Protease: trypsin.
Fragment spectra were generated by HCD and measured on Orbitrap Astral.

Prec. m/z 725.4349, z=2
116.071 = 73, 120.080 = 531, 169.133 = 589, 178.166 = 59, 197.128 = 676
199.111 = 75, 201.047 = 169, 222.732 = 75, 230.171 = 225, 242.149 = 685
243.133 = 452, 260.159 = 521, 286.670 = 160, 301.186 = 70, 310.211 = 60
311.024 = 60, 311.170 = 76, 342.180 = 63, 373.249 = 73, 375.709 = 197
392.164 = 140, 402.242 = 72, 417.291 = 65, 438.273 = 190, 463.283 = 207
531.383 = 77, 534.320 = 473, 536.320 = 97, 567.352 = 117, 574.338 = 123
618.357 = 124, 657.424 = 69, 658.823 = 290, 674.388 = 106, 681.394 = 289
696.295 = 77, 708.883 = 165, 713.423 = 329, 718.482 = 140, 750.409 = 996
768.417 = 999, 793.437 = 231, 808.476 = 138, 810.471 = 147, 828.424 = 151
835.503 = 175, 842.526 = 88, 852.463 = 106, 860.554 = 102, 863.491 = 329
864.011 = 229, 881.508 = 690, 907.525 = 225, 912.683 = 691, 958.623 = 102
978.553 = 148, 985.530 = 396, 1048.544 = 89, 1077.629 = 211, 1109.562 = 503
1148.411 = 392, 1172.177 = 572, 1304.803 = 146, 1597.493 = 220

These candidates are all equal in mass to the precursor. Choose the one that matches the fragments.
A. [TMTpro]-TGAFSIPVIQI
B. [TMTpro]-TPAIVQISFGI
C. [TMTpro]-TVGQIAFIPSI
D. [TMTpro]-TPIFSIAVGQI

Pick A, [TMTpro]-TGAFSIPVIQI.

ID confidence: 99%
Fragment annotation: 260.159 -> y2 +QI; 373.249 -> y3 +I; 463.283 -> b2 +[TMTpro]-TG; 534.320 -> b3 +A; 681.394 -> b4 +F; 768.417 -> b5 +S; 881.508 -> b6 +I; 978.553 -> b7 +P; 1077.629 -> b8 +V; 242.149 -> y2-18; 243.133 -> y2-17; 750.409 -> b5-18; 863.491 -> b6-18; 310.211 -> int IPV; 438.273 -> int PVIQ; 120.080 -> imm. F